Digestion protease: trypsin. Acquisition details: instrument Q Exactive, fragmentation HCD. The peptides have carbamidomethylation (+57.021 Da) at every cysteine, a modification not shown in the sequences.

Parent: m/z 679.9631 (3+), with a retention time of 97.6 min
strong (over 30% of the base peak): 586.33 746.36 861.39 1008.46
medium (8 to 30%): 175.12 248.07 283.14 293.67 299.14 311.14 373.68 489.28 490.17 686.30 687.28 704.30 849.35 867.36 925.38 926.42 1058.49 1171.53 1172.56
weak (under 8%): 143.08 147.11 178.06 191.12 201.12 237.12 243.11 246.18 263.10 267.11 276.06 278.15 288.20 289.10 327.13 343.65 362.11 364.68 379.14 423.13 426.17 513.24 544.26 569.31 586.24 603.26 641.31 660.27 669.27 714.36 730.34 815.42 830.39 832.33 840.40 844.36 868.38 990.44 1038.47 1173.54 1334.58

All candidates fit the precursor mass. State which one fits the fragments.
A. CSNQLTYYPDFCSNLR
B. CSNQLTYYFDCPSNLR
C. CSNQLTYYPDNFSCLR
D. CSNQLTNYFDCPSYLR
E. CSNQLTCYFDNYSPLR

Answer B: CSNQLTYYFDCPSNLR.

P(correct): 99%
Identified fragments:
586.33,y5
746.36,y6
861.39,y7
1008.46,y8
283.14,int. YF-CO
1171.53,y9
299.14,int. YY-CO
849.35,b7-H2O
686.30,b6-H2O
293.67,y5++
175.12,y1
490.17,b4
489.28,y4
373.68,y6++
867.36,b7
704.30,b6
311.14,int. YF
248.07,b2
426.17,int. YFD
263.10,int. FD
844.36,y7-NH3
603.26,b5
288.20,y2
276.06,int. DC
327.13,int. YY
364.68,y6-H2O++
362.11,b3
423.13,int. FDC
990.44,y8-H2O
569.31,y5-NH3
1334.58,y10
243.11,int. NQ